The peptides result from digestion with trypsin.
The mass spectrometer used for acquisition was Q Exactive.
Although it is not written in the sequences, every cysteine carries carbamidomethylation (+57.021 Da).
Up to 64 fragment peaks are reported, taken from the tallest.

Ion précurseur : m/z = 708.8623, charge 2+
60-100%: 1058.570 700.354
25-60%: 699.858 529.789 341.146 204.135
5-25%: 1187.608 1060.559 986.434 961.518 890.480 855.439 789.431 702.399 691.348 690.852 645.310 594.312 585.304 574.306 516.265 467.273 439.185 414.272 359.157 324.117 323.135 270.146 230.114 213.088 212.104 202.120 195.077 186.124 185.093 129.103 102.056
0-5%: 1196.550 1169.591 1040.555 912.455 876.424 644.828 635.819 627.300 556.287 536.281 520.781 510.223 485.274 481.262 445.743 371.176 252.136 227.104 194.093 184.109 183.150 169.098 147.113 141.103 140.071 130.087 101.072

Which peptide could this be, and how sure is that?
QTEPATSKCPIGK, 99%

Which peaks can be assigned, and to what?
a1 101.07; imm E 102.06; y1-H2O 129.10; y1-NH3 130.09; internal-PA-CO 141.10; y1 147.11; internal-PA 169.10; y2-H2O 186.12; a2 202.12; y2 204.14; b2-H2O 212.10; b2-NH3 213.09; internal-EP 227.10; b2 230.11; internal-PAT-H2O 252.14; internal-PAT 270.15; b3-H2O 341.15; b3 359.16; internal-CPI 371.18; y4 414.27; b4-NH3 439.19; y8^2 445.74; y9^2 481.26; internal-PATSK 485.27; b5-NH3 510.22; y10-H2O^2 520.78; y10^2 529.79; y5 574.31; y11-H2O^2 585.30; y11^2 594.31; b12-NH3^2 627.30; y12^2 644.83; parent-H2O^2 699.86; parent-NH3^2 700.35; y6 702.40; y7 789.43; y8 890.48; y9 961.52; b9-NH3 986.43; y10-H2O 1040.56; y10 1058.57; y11 1187.61